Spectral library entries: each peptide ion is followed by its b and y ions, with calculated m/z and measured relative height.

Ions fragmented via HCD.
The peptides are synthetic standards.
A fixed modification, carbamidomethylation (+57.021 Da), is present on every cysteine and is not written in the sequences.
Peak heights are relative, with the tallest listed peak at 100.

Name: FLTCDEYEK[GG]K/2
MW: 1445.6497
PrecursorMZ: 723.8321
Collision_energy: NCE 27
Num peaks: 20
147.113 12 y1
261.160 58 b2
362.207 15 b3
389.251 31 y2
518.293 16 y3
522.238 2 b4
543.232 15 y7^2
593.756 68 y8^2
637.265 3 b5
650.298 17 y9^2
681.357 23 y4
766.308 2 b6
810.399 21 y5
925.426 47 y6
929.371 1 b7
1058.414 2 b8
1085.457 48 y7
1186.505 100 y8
1299.589 5 y9
1300.551 5 b9

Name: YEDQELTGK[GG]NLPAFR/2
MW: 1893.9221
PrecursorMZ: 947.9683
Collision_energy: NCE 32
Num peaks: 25
175.119 15 y1
293.113 27 b2
322.187 8 y2
393.224 7 y3
408.140 15 b3
490.277 100 y4
536.199 7 b4
559.309 2 y9^2
603.361 18 y5
615.851 1 y10^2
665.241 14 b5
717.404 30 y6
778.325 3 b6
801.915 2 y13^2
879.373 2 b7
959.542 16 y7
1016.564 65 y8
1117.611 80 y9
1178.532 2 b9
1230.695 43 y10
1292.575 2 b10
1359.738 20 y11
1405.659 2 b11
1487.797 4 y12
1602.823 5 y13

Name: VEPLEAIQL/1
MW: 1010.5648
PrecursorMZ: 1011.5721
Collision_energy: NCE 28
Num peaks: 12
229.118 6 b2
260.160 12 y2
326.171 8 b3
373.245 6 y3
439.255 9 b4
444.282 3 y4
568.298 23 b5
573.324 4 y5
639.335 100 b6
752.419 65 b7
783.461 57 y7
880.477 18 b8

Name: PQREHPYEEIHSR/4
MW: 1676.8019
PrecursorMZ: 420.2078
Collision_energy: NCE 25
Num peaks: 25
200.109 19 y3^2
256.651 35 y4^2
262.151 22 y2
324.664 37 b5^2
344.170 100 y8^3
346.498 2 b8^3
373.191 4 b6^2
385.693 4 y6^2
389.856 4 y9^3
399.210 27 y3
454.722 7 b7^2
467.225 11 y7^2
472.893 2 b11^3
484.904 4 y11^3
511.262 4 b4
512.294 6 y4
515.751 48 y8^2
519.244 17 b8^2
527.590 17 y12^3
583.765 76 b9^2
640.307 9 b10^2
641.337 5 y5
648.321 46 b5
770.379 10 y6
933.442 5 y7

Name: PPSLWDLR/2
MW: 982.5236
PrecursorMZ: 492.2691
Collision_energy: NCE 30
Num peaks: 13
175.119 6 y1
195.113 5 b2
282.145 3 b3
288.203 100 y2
395.229 4 b4
403.230 3 y3
443.743 45 y7^2
581.308 2 b5
589.309 13 y4
696.335 48 b6
702.393 12 y5
789.425 32 y6
886.478 63 y7

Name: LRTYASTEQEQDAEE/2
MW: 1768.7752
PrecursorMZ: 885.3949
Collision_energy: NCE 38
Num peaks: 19
148.060 28 y1
270.192 17 b2
277.103 10 y2
348.140 3 y3
371.240 9 b3
461.735 2 b8^2
525.764 3 b9^2
534.303 22 b4
590.286 6 b10^2
605.341 60 b5
692.373 34 b6
711.828 3 b12^2
793.420 37 b7
922.463 100 b8
1050.521 51 b9
1179.564 51 b10
1307.623 9 b11
1422.650 52 b12
1493.687 4 b13

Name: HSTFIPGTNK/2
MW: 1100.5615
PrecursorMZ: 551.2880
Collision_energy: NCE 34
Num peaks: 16
147.113 11 y1
225.098 41 b2
261.156 17 y2
326.146 5 b3
342.179 2 b6^2
362.203 7 y3
419.225 6 y4
473.214 17 b4
516.278 100 y5
586.298 25 b5
629.362 7 y6
740.373 2 b7
776.430 3 y7
841.420 1 b8
877.478 8 y8
964.510 10 y9

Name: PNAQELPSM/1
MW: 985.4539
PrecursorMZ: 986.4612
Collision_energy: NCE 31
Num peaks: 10
212.103 42 b2
237.090 4 y2
283.140 59 b3
334.143 33 y3
411.199 64 b4
447.227 11 y4
540.241 100 b5
653.325 68 b6
750.378 4 b7
837.410 2 b8